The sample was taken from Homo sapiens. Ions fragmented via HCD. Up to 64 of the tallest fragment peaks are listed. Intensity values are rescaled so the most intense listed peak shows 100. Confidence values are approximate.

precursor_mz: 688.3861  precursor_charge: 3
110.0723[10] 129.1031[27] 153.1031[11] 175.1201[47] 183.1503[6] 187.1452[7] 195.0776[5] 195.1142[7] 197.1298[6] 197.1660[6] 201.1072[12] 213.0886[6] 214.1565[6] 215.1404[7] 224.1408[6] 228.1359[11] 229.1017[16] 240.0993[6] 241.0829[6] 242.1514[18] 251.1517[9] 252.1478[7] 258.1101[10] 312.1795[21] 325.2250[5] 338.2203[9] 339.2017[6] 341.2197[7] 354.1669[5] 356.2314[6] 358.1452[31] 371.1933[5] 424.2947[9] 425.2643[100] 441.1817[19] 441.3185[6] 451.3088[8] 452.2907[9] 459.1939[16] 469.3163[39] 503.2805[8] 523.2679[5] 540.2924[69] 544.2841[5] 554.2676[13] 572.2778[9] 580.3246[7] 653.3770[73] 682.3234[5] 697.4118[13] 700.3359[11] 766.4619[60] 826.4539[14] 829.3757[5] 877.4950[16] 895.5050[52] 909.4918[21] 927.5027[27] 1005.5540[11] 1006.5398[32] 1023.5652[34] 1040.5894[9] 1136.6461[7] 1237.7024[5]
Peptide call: KVQLPMETLQELLDLHR [0.99]
Elemental formula: C91H155N25O27S | Precursor error: +5.8 ppm | Order not shown by the fragments: K1-Q3, P5-M6
Interpreted peaks: 110.0723 imm(H), 175.1201 y1, 187.1452 internal TL-28, 197.1298 internal TL-18, 201.1072 internal PM-28, 214.1565 internal QL-28, 215.1404 internal TL, 228.1359 internal VQ, 229.1017 internal PM, 240.0993 internal QE-18, 242.1514 internal QL, 251.1517 internal LH, 258.1101 internal QE, 312.1795 y2, 338.2203 b3-18, 339.2017 b3-17, 341.2197 internal VQL, 356.2314 b3, 358.1452 internal PME, 371.1933 internal LQE, 425.2643 y3, 441.3185 a4, 451.3088 b4-18, 452.2907 b4-17, 459.1939 internal PMET, 469.3163 b4, 503.2805 y8-18^2+, 523.2679 y4-17, 540.2924 y4, 572.2778 internal PMETL, 653.3770 y5, 697.4118 b6, 700.3359 internal PMETLQ, 766.4619 y6, 826.4539 b7, 877.4950 y7-18, 895.5050 y7, 909.4918 b8-18, 927.5027 b8, 1005.5540 y8-18, 1006.5398 y8-17, 1023.5652 y8, 1040.5894 b9, 1136.6461 y9, 1237.7024 y10